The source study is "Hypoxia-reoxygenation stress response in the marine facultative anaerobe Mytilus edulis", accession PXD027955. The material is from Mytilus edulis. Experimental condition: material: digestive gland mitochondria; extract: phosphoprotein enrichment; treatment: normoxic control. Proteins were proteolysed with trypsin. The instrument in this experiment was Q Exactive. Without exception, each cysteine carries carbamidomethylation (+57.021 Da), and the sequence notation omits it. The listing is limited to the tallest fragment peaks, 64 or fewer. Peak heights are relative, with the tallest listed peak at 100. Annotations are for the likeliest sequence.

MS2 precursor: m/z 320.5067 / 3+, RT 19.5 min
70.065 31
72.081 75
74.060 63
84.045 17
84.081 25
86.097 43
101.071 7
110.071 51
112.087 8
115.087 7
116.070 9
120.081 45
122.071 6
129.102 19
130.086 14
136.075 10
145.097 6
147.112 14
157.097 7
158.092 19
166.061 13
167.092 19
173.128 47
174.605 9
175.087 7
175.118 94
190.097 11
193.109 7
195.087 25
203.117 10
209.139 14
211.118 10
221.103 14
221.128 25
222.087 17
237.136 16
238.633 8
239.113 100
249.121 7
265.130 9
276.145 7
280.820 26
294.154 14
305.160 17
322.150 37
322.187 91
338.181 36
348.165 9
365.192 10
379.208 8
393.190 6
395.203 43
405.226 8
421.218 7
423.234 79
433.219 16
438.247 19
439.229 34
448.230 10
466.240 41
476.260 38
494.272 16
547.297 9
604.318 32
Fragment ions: 175.118 is y1 | 322.187 is y2 | 423.234 is y3 | 494.272 is y4 | 239.113 is b2 | 338.181 is b3 | 395.203 is b4 | 466.240 is b5 | 158.092 is y1-NH3 | 305.160 is y2-NH3 | 405.226 is y3-H2O | 203.117 is y3-H2O 2+ | 476.260 is y4-H2O | 238.633 is y4-H2O 2+ | 547.297 is y5-H2O | 604.318 is y6-H2O | 421.218 is y8-NH3 2+ | 221.103 is b2-H2O | 448.230 is b5-H2O | 74.060 is a1 | 211.118 is a2 | 438.247 is a5 | 129.102 is int. VG-CO | 157.097 is int. VG | 209.139 is int. HV-CO | 221.128 is int. TF-CO | 237.136 is int. HV | 249.121 is int. TF | 294.154 is int. HVG | 365.192 is int. HVGA | 72.081 is imm. V | 110.071 is imm. H | 112.087 is imm. R-NH3 | 120.081 is imm. F
First choice: THVGAATFR (99%)
Modifications: none | Formula: C42H66N14O12 | Backbone bonds with an ion: 7 of 8 | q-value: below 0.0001 | Measured neutral mass: 958.498 Da | Order taken from the database: T1-H2